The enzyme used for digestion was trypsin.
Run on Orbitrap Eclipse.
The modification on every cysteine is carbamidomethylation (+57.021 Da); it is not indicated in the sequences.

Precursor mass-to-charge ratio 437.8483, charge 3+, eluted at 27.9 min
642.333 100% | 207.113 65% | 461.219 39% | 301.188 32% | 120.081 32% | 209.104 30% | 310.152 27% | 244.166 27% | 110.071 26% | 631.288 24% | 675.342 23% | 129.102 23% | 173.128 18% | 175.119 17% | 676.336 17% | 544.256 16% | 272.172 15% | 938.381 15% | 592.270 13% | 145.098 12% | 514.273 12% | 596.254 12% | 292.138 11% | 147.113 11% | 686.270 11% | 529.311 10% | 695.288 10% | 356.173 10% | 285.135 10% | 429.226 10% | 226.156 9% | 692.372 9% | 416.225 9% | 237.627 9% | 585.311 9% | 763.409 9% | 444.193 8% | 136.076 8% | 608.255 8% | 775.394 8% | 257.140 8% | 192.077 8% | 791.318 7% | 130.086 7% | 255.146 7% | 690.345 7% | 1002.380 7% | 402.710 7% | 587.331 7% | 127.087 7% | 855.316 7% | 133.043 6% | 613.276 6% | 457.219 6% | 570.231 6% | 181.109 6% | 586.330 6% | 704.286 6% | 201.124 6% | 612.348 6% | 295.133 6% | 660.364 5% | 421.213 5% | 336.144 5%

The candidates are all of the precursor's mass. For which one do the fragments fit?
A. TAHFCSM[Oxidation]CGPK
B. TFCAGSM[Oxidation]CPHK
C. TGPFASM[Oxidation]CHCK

A

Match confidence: high
Peak annotations: 147.113 is y1 +K | 244.166 is y2 +P | 301.188 is y3 +G | 461.219 is y4 +C | 608.255 is y5 +M[Oxidation] | 695.288 is y6 +S | 855.316 is y7 +C | 1002.380 is y8 +F | 570.231 is y9^2 +H | 310.152 is b3 +TAH | 457.219 is b4 +F | 704.286 is b6 +CS | 129.102 is y1-18 | 130.086 is y1-17 | 226.156 is y2-18 | 444.193 is y4-17 | 544.256 is y5-64 | 631.288 is y6-64 | 791.318 is y7-64 | 292.138 is b3-18 | 686.270 is b6-18 | 145.098 is a2 | 429.226 is a4 | 356.173 is int AHF | 110.071 is imm(H) | 120.081 is imm(F) | 133.043 is imm(C(cam))